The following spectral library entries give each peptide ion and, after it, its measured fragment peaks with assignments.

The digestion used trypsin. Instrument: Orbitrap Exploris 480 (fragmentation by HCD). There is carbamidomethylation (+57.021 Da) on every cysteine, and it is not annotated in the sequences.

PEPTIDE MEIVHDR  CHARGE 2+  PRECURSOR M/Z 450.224
110.071	67 (immonium H)
112.087	10 (immonium R-NH3)
115.086	5
120.081	12
129.102	100
130.086	18
136.076	17
140.082	6
147.113	23
157.108	19 (y1-H2O)
158.093	6 (y1-NH3)
169.134	5
175.119	77 (y1)
195.087	6
223.155	5
233.096	9 (a2)
235.119	6
244.166	4
253.094	8
261.091	12 (b2)
261.124	5
270.108	5
275.151	11
276.171	6
292.178	5
295.166	5
303.145	5
320.171	14
321.156	12
338.182	51
416.212	13
427.204	10 (y3)
433.256	17
434.239	50
526.273	12 (y4)
604.326	5
622.338	4
639.357	14 (y5)
705.374	6
768.401	8 (y6)
Certainty: 99%